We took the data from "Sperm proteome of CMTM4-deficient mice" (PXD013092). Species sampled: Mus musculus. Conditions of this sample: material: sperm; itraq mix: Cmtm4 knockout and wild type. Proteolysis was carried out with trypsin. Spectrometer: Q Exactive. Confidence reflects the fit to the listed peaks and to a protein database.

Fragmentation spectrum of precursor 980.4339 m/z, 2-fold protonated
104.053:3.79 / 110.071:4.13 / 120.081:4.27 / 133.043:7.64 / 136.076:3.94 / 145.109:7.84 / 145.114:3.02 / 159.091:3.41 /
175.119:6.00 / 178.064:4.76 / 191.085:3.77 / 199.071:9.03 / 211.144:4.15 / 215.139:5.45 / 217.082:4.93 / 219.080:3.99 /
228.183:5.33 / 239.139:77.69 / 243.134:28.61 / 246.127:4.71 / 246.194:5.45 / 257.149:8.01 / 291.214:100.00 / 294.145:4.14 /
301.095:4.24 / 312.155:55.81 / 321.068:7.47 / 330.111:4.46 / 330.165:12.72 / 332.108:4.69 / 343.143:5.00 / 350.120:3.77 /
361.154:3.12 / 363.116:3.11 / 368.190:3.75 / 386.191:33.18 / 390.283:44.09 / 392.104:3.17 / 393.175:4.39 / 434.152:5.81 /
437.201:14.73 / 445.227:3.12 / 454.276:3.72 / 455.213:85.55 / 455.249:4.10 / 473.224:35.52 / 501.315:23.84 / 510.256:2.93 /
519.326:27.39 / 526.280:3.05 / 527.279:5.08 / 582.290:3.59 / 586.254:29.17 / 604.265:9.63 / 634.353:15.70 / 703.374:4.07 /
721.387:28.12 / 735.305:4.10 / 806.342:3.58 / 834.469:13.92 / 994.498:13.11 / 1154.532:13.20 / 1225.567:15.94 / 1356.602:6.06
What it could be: {"(+42.01)-TLESMMAC(+57.02)C(+57.02)LSDEVK(+144.10)": "99%"}
Matched intensity: 88% | Protein: Guanine nucleotide-binding protein subunit alpha-11 (Gna11, P21278) | Protein's organism: Mus musculus | Residues the ladder does not order: T1-L2
Peak labels:
  104.053 imm(M)
  133.043 imm(C(cam))
  145.109 cleaved tag
  191.085 internal SM-CO
  199.071 internal ES-H2O
  215.139 internal LE-CO
  217.082 internal ES
  219.080 internal SM
  239.139 b2-H2O
  243.134 internal LE
  257.149 b2
  291.214 y1
  312.155 internal LES-H2O
  321.068 internal C(+57.02)C(+57.02)
  330.165 internal LES
  332.108 internal SDE
  343.143 internal C(+57.02)LS-H2O
  350.120 internal SMM
  361.154 internal C(+57.02)LS
  363.116 internal MAC(+57.02)
  386.191 b3
  390.283 y2
  392.104 internal AC(+57.02)C(+57.02)
  434.152 internal C(+57.02)C(+57.02)L
  445.227 a4
  455.213 b4-H2O
  473.224 b4
  501.315 y3-H2O
  519.326 y3
  586.254 b5-H2O
  604.265 b5
  634.353 y4
  703.374 y5-H2O
  721.387 y5
  735.305 b6
  806.342 b7
  834.469 y6
  994.498 y7
  1154.532 y8
  1225.567 y9
  1356.602 y10